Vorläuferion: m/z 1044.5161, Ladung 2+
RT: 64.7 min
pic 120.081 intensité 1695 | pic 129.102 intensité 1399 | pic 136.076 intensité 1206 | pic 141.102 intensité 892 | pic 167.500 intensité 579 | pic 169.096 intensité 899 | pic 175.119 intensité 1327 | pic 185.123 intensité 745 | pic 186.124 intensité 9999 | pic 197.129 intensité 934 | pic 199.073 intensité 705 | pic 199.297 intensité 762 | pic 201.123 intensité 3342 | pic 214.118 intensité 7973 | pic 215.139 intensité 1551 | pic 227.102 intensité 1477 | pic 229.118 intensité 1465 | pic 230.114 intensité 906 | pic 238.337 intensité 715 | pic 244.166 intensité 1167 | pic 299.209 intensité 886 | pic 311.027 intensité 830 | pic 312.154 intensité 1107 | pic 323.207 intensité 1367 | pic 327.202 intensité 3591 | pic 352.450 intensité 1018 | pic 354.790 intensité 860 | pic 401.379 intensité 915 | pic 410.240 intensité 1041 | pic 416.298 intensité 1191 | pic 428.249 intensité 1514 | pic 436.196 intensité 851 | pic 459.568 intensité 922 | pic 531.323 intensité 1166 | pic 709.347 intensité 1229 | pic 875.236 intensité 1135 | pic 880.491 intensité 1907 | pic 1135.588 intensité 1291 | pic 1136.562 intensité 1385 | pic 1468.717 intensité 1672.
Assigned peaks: y1 +R = 175.119, y3 +KL = 416.298, y4 +D = 531.323, y7 +FTT = 880.491, b2 +NV = 214.118, b3 +L = 327.202, b4 +T = 428.249, y12-CH4SO = 1468.717, b4-H2O = 410.240, a2 = 186.124, a3 = 299.209, internal-LT-H2O = 197.129, internal-LT = 215.139, internal-TQ = 230.114, immonium F = 120.081
Interpretation: NVLTQFWGM[+15.9949]DFTTDKLR, probable, 90%
PTMs: oxidation on M9
Calculated mass: 2087.0146 Da
Matched intensity: 57%
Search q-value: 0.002
Protein match: Small ribosomal subunit protein eS1y (RPS3AB, Q42262)
Position in protein: 95-111
Species: Arabidopsis thaliana
Observed mass: 2087.018 Da
Residues whose order the peaks leave open: N1-V2, Q5-D10, F11-T13, K15-L16

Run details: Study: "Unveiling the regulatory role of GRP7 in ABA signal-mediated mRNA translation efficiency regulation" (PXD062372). Taxon: Arabidopsis thaliana. Conditions of this sample: material: seedlings, 3 days old; strain: Col-0; genotype: pACTIN2::FLAG-eL18y transgenic; extract: anti-FLAG immunoprecipitate; method: in-gel digest, nanoLC-MS/MS Q Exactive. Digestion protease: trypsin. The peptide ions were fragmented by HCD.